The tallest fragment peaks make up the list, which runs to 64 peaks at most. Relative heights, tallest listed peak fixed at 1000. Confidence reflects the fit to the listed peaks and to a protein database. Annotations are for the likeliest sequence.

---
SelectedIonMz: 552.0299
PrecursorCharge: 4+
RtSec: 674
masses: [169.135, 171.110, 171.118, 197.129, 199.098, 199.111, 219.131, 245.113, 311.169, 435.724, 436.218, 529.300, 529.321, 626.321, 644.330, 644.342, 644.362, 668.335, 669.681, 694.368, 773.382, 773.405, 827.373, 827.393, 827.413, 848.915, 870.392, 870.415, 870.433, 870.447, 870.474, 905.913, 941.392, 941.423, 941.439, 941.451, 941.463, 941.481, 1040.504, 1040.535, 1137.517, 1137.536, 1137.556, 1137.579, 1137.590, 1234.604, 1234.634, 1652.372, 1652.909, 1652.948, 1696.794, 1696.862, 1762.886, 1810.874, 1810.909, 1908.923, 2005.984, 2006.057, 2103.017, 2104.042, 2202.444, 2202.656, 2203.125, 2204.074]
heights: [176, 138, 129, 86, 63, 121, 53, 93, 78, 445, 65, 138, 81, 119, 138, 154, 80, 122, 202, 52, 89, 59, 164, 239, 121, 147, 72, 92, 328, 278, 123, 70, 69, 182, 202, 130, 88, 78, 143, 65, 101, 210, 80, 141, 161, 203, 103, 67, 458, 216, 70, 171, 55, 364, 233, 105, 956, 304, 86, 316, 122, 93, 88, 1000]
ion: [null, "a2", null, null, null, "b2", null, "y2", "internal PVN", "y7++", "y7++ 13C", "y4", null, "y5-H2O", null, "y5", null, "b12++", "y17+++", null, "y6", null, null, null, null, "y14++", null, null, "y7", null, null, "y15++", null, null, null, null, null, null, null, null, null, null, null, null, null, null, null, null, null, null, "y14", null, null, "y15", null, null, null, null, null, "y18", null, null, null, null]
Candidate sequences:
- TPPVNPSREIEDPEDRKPE (prob. 99%)
Mods: none; Formula: C93H149N27O35; Monoisotopic mass: 2204.0709 Da; Precursor error: +8.9 ppm; Matched intensity: 28%; Cleavages seen: 9 of 18; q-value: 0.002; Taxon: Homo sapiens

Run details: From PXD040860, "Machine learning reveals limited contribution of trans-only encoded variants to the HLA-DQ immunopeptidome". Organism of origin: Homo sapiens. Conditions of this sample: run type: fraction series; strain: IHW09063; material: HLA-homozygous B lymphoblastoid cells; medium: RPMI with 15% fetal bovine serum and sodium pyruvate; extract: HLA-DQ-bound peptides (SPVL3 antibody affinity eluate); fraction: RP-HPLC fraction 18. Digestion: none; peptides measured without protease treatment. Acquired on TripleTOF 5600.